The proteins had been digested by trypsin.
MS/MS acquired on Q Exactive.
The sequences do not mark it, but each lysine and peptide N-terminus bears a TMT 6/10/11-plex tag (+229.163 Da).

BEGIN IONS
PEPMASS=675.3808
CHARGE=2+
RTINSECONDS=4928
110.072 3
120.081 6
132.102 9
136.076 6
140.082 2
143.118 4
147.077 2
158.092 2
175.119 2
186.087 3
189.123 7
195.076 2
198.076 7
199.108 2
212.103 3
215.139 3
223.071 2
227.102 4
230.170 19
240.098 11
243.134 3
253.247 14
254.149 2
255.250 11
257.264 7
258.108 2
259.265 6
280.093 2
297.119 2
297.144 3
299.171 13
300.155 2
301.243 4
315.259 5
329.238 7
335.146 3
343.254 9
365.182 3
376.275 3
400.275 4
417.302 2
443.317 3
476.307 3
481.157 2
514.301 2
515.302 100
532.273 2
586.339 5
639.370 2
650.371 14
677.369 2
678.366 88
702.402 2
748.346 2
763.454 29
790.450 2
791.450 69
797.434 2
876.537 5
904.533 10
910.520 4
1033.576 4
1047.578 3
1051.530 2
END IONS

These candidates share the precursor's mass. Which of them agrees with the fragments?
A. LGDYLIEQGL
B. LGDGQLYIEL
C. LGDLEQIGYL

A

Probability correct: 99%
Fragment annotation: y1 at 132.102 | y2 at 189.123 | b1 at 343.254 | b2 at 400.275 | b3 at 515.302 | b4 at 678.366 | b5 at 791.450 | b6 at 904.533 | b7 at 1033.576 | y3-H2O at 299.171 | y3-NH3 at 300.155 | a1 at 315.259 | a4 at 650.371 | a5 at 763.454 | a6 at 876.537 | internal-QG-CO at 158.092 | internal-QG at 186.087 | internal-IE-CO at 215.139 | internal-EQ-H2O at 240.098 | internal-IE at 243.134 | internal-EQ at 258.108 | immonium Y at 136.076 | cleaved tag at 230.170